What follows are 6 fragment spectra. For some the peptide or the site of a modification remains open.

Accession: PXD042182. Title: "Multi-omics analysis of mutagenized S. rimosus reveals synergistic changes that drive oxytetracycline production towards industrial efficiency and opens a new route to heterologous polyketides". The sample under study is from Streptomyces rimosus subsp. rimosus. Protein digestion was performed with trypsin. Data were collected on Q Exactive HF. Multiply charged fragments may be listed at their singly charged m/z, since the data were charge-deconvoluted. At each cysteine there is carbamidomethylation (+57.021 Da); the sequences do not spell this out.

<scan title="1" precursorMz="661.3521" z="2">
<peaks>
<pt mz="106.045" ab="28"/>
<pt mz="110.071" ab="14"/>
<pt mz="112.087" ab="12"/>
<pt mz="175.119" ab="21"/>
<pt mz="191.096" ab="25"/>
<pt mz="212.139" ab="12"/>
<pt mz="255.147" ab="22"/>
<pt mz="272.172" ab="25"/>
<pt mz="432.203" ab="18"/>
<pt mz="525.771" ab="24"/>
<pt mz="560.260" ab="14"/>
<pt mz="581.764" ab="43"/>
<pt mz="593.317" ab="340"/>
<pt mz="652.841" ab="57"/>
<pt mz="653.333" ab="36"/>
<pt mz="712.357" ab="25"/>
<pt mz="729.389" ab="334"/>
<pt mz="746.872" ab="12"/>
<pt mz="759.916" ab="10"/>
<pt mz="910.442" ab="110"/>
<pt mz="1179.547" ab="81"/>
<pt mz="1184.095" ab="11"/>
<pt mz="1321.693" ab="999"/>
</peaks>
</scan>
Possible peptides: {"RKLESDPSHPR": "90%"}
Formula: C55H92N20O18
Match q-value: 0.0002
Protein: KDP operon transcriptional regulatory protein KdpE (kdpE, A0ABY3YXN5)
Residues whose order the peaks leave open: R1-D6, P7-H9
Labelled peaks: immonium H (110.07); immonium R-NH3 (112.09); y1+ (175.12); y2-NH3+ (255.15); y2+ (272.17); b9++ (525.77); y5+ (593.32); parent-NH3++ (652.84); b6-NH3+ (712.36); b6+ (729.39); parent+ (1321.69)

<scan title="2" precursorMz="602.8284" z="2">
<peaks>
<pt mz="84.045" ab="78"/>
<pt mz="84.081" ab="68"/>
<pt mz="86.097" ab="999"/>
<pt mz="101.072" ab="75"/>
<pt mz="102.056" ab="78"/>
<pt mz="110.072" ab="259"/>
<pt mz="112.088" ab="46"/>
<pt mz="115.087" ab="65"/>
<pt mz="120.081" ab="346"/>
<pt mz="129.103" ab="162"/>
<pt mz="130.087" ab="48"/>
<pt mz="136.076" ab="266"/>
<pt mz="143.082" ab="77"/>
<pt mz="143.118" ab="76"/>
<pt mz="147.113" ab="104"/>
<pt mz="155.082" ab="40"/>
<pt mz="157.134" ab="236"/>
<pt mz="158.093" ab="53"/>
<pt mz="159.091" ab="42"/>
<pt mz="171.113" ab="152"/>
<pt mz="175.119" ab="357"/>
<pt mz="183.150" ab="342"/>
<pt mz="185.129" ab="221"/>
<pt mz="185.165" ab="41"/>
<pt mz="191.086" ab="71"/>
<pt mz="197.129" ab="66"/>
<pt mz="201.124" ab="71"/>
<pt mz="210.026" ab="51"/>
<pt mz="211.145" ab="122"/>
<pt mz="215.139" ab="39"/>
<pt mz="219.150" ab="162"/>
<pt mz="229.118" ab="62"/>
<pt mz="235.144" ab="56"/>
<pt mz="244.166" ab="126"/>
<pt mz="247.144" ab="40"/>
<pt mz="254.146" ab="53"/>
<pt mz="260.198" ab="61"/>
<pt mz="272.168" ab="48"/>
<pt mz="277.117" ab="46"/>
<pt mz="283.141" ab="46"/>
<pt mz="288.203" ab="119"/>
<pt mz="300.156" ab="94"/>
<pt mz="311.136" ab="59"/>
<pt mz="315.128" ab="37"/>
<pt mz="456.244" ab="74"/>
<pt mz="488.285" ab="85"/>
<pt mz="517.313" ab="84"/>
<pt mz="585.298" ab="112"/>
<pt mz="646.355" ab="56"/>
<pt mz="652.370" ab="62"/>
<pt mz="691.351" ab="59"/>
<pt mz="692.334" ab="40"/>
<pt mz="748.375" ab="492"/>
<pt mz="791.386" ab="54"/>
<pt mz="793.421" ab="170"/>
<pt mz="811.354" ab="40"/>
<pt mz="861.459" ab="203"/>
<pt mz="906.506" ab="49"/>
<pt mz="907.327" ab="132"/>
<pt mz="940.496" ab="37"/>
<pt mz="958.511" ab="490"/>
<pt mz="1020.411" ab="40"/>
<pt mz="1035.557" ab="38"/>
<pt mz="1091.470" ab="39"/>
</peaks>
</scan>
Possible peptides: {"FVPLGSGAGFPR": "99%"}
Formula: C57H85N15O14
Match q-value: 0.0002
Protein: Cytochrome P450 107B1 (SRIMR7_06080, A0ABY3YZL4)
Residues whose order the peaks leave open: F1-V2, S6-P11
Labelled peaks: immonium L/I (86.10); immonium R-NH3 (112.09); immonium F (120.08); int(LG-CO) (143.12); y1-NH3+ (158.09); int(LG) (171.11); y1+ (175.12); int(PL-CO) (183.15); int(VP) (197.13); int(PL) (211.15); a2+ (219.15); b2+ (247.14); y7+ (691.35); y8+ (748.38); y9+ (861.46); y10-H2O+ (940.50); y10+ (958.51)

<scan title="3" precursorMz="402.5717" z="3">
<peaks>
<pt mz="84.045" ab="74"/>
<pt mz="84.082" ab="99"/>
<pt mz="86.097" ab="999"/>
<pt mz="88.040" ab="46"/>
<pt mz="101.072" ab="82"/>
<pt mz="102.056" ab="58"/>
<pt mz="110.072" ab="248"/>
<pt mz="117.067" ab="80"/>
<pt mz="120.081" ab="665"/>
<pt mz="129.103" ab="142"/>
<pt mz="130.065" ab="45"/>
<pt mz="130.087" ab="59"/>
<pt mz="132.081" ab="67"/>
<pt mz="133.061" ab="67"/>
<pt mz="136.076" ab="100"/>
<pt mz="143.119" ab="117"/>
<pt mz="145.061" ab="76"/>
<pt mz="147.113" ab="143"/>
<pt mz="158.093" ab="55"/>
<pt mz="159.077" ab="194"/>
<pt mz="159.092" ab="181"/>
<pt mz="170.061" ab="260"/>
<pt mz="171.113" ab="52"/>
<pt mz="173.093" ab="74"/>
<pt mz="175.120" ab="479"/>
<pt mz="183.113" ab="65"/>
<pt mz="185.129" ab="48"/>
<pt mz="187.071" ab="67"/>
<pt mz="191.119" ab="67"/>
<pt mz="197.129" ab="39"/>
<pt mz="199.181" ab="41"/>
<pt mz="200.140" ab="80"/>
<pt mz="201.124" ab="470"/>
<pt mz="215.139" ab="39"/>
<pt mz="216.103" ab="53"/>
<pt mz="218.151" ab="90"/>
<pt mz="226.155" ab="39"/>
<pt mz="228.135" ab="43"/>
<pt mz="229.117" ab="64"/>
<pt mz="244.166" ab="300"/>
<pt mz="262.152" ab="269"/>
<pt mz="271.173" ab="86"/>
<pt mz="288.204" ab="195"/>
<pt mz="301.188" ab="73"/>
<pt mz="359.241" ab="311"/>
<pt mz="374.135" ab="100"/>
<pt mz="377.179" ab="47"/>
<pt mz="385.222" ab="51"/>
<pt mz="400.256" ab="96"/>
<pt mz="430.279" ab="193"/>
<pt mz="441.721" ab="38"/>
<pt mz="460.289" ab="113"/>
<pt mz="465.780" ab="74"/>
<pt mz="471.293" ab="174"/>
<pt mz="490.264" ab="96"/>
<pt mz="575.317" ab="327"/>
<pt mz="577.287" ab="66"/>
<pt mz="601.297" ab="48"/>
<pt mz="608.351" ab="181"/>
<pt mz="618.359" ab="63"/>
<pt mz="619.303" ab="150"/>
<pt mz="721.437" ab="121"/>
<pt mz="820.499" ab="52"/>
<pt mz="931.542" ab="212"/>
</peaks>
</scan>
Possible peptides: {"SGIQVLHAVGPK": "99%"}
Formula: C54H92N16O15
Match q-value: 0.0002
Protein: UDP-N-acetylglucosamine--N-acetylmuramyl-(pentapeptide) pyrophosphoryl-undecaprenol N-acetylglucosamine transferase (murG2, A0ABY3Z885)
Residues whose order the peaks leave open: S1-G2, I3-Q4
Labelled peaks: immonium Q-NH3 (84.05); immonium K-NH3 (84.08); immonium L/I (86.10); immonium Q (101.07); immonium H (110.07); a2+ (117.07); y1-H2O+ (129.10); y1-NH3+ (130.09); b2+ (145.06); y1+ (147.11); y2-H2O+ (226.16); int(AVG) (228.14); y2+ (244.17); y3+ (301.19); y4+ (400.26); y5+ (471.29); y6+ (608.35); y7+ (721.44); y8+ (820.50); y9-NH3+ (931.54)

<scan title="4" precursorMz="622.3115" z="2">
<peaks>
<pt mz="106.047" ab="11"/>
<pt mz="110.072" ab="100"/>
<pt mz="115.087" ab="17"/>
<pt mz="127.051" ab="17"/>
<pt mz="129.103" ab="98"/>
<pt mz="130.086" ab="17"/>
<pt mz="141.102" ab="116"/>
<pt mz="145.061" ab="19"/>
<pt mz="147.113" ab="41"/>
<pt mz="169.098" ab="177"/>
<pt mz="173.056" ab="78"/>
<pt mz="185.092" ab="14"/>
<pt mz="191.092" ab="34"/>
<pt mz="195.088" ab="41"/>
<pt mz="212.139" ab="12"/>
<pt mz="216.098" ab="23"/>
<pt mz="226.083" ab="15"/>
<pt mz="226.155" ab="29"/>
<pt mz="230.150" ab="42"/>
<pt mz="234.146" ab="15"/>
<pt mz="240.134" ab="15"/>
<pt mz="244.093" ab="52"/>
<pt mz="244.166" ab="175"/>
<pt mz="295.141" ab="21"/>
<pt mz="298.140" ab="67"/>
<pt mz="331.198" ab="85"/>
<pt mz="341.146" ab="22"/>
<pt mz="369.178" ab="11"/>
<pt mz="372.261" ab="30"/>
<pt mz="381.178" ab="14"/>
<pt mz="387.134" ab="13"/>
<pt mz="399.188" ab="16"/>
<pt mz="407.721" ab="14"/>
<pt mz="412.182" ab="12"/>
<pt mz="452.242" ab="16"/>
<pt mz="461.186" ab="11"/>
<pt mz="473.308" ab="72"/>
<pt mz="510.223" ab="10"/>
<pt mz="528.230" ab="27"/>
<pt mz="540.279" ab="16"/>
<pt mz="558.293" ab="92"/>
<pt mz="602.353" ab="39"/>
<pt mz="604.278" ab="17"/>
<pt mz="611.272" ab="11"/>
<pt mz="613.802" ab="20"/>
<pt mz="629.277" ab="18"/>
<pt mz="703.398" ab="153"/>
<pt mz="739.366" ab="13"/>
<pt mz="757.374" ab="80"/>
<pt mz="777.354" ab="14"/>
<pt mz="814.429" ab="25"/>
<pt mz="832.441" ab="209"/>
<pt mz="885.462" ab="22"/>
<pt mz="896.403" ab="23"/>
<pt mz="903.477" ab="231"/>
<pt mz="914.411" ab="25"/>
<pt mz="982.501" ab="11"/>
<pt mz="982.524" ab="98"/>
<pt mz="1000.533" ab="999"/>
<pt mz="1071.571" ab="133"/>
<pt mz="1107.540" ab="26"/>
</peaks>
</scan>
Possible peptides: {"GDAPAETETKPK": "99%"}
Formula: C52H86N14O21
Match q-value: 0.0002
Protein: Transcription termination factor Rho (rho, A0ABY3YY75)
Residues whose order the peaks leave open: G1-D2
Labelled peaks: y1-H2O+ (129.10); y1-NH3+ (130.09); int(AP-CO) (141.10); a2+ (145.06); y1+ (147.11); int(AP) (169.10); b2+ (173.06); int(TK-H2O) (212.14); a3+ (216.10); b3-H2O+ (226.08); y2-H2O+ (226.16); int(TK) (230.15); int(APA) (240.13); b3+ (244.09); y2+ (244.17); int(PAE) (298.14); b4+ (341.15); int(APAE) (369.18); y3+ (372.26); int(PAET) (399.19); y7-H2O++ (407.72); b5+ (412.18); y8++ (452.24); int(ETET) (461.19); y4+ (473.31); int(PAETE) (528.23); y5+ (602.35); parent-NH3++ (613.80); int(PAETET) (629.28); y6+ (703.40); y7-H2O+ (814.43); y7+ (832.44); y8-H2O+ (885.46); y8+ (903.48); y9-H2O+ (982.52); y9+ (1000.53); y10+ (1071.57)

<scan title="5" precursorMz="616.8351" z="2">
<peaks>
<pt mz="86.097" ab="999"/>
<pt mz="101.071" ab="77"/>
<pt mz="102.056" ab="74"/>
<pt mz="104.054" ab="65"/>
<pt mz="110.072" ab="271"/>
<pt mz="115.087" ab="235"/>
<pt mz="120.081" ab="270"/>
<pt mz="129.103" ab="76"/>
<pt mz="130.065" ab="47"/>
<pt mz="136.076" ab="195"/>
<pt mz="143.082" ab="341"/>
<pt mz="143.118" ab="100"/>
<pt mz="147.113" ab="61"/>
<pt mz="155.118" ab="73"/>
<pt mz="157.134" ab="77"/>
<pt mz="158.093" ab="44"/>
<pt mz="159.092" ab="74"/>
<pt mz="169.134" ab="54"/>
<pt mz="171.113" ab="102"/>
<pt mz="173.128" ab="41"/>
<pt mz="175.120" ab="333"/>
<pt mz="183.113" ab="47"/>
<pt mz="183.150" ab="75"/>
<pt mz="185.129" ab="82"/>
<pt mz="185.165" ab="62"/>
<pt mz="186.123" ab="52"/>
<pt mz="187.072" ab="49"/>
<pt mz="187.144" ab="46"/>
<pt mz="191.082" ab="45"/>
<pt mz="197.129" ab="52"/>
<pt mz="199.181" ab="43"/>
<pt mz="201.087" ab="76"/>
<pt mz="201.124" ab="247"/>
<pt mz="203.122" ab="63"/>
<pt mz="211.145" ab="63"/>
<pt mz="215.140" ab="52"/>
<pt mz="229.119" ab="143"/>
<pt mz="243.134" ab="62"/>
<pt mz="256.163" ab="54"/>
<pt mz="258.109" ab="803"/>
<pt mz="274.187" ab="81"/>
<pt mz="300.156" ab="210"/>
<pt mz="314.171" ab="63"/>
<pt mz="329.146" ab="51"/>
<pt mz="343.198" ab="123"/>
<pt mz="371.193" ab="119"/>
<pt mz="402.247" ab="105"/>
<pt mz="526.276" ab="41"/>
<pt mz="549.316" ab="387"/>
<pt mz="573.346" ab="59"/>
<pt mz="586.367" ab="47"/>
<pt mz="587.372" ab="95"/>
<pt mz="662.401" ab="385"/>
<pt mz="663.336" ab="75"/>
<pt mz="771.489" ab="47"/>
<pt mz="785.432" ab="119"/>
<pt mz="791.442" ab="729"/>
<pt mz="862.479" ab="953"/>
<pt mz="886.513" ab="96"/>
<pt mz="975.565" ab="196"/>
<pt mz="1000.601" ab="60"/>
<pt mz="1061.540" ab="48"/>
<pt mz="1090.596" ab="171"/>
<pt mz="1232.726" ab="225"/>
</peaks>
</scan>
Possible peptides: {"AADLAELFQVR": "99%"}
Formula: C55H89N15O17
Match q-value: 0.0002
Protein: Molecular chaperone Hsp90 (SRIMR7_16025, A0ABY3Z5E6)
Residues whose order the peaks leave open: none
Labelled peaks: immonium L/I (86.10); immonium Q (101.07); immonium E (102.06); a2+ (115.09); immonium F (120.08); b2+ (143.08); int(LA-CO) (157.13); y1-NH3+ (158.09); y1+ (175.12); int(LA) (185.13); int(AD) (187.07); int(AE) (201.09); int(DL-CO) (201.12); int(EL-CO) (215.14); int(DL) (229.12); int(EL) (243.13); b3+ (258.11); y2+ (274.19); int(ADL) (300.16); int(LAE) (314.17); a4+ (343.20); b4+ (371.19); y3+ (402.25); y4+ (549.32); y5+ (662.40); y6+ (791.44); y7+ (862.48); y8+ (975.57); y9+ (1090.60)

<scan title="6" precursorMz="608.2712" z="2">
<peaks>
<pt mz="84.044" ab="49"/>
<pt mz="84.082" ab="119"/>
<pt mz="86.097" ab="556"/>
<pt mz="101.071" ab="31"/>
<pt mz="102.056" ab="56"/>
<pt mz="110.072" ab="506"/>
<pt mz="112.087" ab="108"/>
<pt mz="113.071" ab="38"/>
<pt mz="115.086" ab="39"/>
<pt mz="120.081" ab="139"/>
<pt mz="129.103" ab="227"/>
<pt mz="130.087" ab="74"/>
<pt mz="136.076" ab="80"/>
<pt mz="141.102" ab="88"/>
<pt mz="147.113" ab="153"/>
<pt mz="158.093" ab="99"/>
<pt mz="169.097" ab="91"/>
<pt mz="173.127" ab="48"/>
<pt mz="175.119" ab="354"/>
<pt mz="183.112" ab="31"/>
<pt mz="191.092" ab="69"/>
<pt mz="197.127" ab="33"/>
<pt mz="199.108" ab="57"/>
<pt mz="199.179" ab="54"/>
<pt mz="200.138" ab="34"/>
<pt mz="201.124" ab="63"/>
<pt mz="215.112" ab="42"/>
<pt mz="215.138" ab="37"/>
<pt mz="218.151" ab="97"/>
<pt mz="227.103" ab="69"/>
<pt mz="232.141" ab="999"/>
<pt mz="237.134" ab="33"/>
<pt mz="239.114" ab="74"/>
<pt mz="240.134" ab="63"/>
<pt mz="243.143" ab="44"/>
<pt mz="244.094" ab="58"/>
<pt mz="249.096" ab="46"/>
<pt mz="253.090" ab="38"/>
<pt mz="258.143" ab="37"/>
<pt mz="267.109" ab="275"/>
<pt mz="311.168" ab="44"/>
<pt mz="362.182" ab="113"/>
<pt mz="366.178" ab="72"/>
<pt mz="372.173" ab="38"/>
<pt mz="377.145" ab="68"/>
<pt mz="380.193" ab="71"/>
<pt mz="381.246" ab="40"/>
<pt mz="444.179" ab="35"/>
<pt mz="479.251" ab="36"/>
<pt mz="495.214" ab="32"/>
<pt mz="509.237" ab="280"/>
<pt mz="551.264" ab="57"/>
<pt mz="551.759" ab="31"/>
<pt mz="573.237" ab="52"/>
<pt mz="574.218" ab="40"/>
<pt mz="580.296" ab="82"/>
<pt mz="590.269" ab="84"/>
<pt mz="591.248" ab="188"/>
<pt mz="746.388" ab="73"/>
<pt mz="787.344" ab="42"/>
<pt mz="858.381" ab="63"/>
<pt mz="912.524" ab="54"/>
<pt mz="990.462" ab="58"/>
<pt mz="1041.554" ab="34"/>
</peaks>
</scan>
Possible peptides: {"APEAYDM(ox)FQK": "60%"}
Labelled peaks: immonium E-H2O (84.04); immonium K-NH3 (84.08); immonium Q (101.07); immonium E (102.06); immonium F (120.08); y1-H2O+ (129.10); y1-NH3+ (130.09); immonium Y (136.08); a2+ (141.10); y1+ (147.11); b2+ (169.10); y2-NH3+ (258.14); y4-H2O+ (551.26)